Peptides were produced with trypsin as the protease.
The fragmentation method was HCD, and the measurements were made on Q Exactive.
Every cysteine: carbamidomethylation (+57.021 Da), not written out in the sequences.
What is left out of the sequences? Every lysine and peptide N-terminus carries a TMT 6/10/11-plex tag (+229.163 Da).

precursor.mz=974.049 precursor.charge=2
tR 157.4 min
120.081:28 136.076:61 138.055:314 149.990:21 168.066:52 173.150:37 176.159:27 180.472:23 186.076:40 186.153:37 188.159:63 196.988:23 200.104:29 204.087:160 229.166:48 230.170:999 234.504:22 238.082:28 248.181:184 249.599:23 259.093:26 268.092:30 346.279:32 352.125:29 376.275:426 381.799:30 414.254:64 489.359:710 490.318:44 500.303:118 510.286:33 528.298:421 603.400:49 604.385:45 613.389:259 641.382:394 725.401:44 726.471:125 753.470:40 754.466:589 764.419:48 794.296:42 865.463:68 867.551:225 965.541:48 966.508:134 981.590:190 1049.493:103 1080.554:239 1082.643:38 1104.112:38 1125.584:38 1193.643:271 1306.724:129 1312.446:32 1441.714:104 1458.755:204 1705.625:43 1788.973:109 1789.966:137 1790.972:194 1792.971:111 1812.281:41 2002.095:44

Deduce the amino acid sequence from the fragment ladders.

Converting the precursor at m/z 974.049 (2+) to neutral mass gives 1946.083 Da.

y series, read from the C-terminus, beginning at water plus a proton (19.018):
y1 376.275: +357.257 = K(+229.16)
y2 489.359: +113.084 = L/I
y3 604.385: +115.026 = D
y4 764.419: +160.034 = C(+57.02)
y5 865.463: +101.044 = T
y6 966.508: +101.045 = T
y7 1080.554: +114.046 = N
y8 1193.643: +113.089 = L/I
y9 1306.724: +113.081 = L/I
How far from the last y ion to MH+? 640.37 = an unassigned stretch

b series read N-terminus first; origin at a proton (1.007):
b2 414.254: +413.247 = a gap that fits P + S, after taking off the terminal +229.16 (order open)
b3 528.298: +114.044 = N
b4 641.382: +113.084 = L/I
b5 754.466: +113.084 = L/I
b6 867.551: +113.085 = L/I
b7 981.590: +114.039 = N
b8 1082.643: +101.053 = T
b? 1458.755: +376.112 = an unassigned stretch
(MH+ - H2O) less the final b ion: 470.33 = a gap that fits K(+229.16) + L/I (order open)

Putting the steps together: {413.247}NLLLNTTCDLK. This is not a full sequence. L is written for L/I.

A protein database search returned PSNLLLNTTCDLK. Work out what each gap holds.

(+229.16)-PS accounts for the 413.247 gap (calc. 413.248).
The peptide's calculated mass is 1946.091 Da.

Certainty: 90%
Lower-ranked matches: PSNLLINTTCDLK (confidence 10%)
Peaks accounted for, taking the likeliest candidate:
whole tag	230.170
y1	376.275
b2	414.254
y2	489.359
a3	500.303
b3-H2O	510.286
b3	528.298
y3	604.385
a4	613.389
b4	641.382
a5	726.471
b5	754.466
y4	764.419
y5	865.463
b6	867.551
parent-NH3++	965.541
y6	966.508
b7	981.590
y7	1080.554
b8	1082.643
y8	1193.643
y9	1306.724
b11-NH3	1441.714
b11	1458.755